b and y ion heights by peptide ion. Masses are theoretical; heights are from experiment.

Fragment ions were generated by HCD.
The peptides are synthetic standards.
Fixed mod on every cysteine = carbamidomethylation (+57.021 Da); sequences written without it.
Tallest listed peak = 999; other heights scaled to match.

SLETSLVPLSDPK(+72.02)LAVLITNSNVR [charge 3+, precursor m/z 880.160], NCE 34
175.119 138 y1
201.123 230 b2
274.187 43 y2
330.166 157 b3
388.230 55 y3
431.214 121 b4
475.262 118 y4
518.246 66 b5
589.305 278 y5
631.330 154 b6
690.353 728 y6
730.398 152 b7
748.943 172 y13++
803.437 874 y7
806.457 20 y14++
827.451 15 b8
916.521 999 y8
918.522 87 b17++
955.041 135 y17++
1004.576 34 y18++
1015.589 534 y9
1027.567 15 b10
1086.627 772 y10
1142.594 8 b11
1199.711 355 y11
1239.647 9 b12
1399.827 49 y12
1439.763 18 b13
1496.880 461 y13
1611.906 69 y14
1698.938 70 y15
1812.023 16 y16
1909.075 11 y17

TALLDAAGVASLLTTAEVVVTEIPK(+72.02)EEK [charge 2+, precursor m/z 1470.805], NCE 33
286.176 123 b3
702.367 999 y5
812.451 138 b9
815.451 245 y6
1045.541 100 y8

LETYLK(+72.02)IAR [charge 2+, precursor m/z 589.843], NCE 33
175.119 262 y1
243.134 371 b2
246.156 105 y2
336.724 38 y5++
344.182 79 b3
359.240 156 y3
418.255 28 y6++
468.779 7 y7++
507.245 7 b4
559.356 378 y4
672.440 508 y5
820.445 6 b6
835.504 395 y6
936.551 999 y7
1065.594 203 y8

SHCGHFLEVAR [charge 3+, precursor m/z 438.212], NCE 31
175.119 620 y1
225.098 642 b2
246.156 161 y2
290.108 412 b5++
294.179 18 y5++
345.224 282 y3
363.642 196 b6++
385.129 69 b3
436.243 146 y7++
442.150 17 b4
464.754 76 y8++
474.267 999 y4
484.706 93 b8++
544.769 441 y9++
579.209 794 b5
587.351 632 y5
613.298 32 y10++
726.278 89 b6
734.420 360 y6
839.362 16 b7
871.478 7 y7
928.500 23 y8
968.404 6 b8
1088.531 3 y9

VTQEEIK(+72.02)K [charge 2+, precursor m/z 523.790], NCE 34
147.113 436 y1
201.123 882 b2
295.181 47 y4++
329.182 111 b3
347.229 999 y2
423.732 46 y6++
458.225 41 b4
460.313 377 y3
474.256 143 y7++
589.356 450 y4
718.398 984 y5
846.457 711 y6
947.504 760 y7